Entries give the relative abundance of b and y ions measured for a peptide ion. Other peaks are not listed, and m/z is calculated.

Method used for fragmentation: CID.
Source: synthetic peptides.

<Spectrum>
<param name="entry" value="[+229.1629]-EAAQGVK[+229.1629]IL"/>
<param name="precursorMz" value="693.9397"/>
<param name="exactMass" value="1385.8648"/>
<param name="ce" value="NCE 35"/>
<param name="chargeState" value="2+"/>
<moz>359.213 430.250 501.287 514.837 571.850 602.444 628.392 629.346 686.367 701.512 758.534 785.435 886.592 957.629 1028.667</moz>
<y>15 13 14 2 94 18 100 24 7 3 21 14 10 14 19</y>
<label>"b1" "b2" "b3" "y8++" "b7++" "y3" "b8++" "b4" "b5" "y4" "y5" "b6" "y6" "y7" "y8"</label>
</Spectrum>

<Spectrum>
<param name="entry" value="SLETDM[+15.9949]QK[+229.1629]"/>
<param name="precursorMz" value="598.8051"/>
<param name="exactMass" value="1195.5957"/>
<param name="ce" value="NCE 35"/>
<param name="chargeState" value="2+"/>
<moz>201.123 330.166 376.276 383.702 431.214 434.226 498.747 504.334 546.241 555.289 651.370 693.276 766.397 821.335 867.444 996.487</moz>
<y>16 16 100 8 13 49 86 55 25 15 42 15 36 26 74 14</y>
<label>"b2" "b3" "y1" "y4++" "b4" "y5++" "y6++" "y2" "b5" "y7++" "y3" "b6" "y4" "b7" "y5" "y6"</label>
</Spectrum>

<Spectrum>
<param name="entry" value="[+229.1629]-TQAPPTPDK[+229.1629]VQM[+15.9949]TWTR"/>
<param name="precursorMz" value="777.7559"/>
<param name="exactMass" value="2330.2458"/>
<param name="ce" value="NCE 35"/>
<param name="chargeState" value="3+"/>
<moz>459.276 530.314 647.861 811.469 825.467 901.477 1037.547</moz>
<y>40 80 60 20 20 100 80</y>
<label>"b2" "b3" "y8++" "b11++" "b6" "y13++" "b8"</label>
</Spectrum>

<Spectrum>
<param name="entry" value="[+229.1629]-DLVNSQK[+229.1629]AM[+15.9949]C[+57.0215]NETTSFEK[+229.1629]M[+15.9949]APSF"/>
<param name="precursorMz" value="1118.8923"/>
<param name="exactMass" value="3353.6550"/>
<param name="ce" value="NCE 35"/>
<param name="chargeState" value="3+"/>
<moz>345.197 458.281 557.350 622.374 657.893 671.393 731.410 868.447 886.483 925.501 932.969 947.432 983.492 1020.949 1034.016 1054.544 1151.066 1201.612 1215.588 1243.741 1288.645 1389.692 1394.217 1399.664 1490.740 1503.253 1505.740</moz>
<y>25 25 25 50 50 25 25 50 25 75 100 50 75 25 50 100 25 25 100 25 50 25 25 50 50 50 50</y>
<label>"b1" "b2" "b3" "b7++" "b8++" "b4" "b9++" "b11++" "b6" "y6" "b12++" "y14++" "b13++" "y15++" "b14++" "y7" "b16++" "y8" "b17++" "b7" "y9" "y10" "b18++" "y20++" "y11" "b20++" "y22++"</label>
</Spectrum>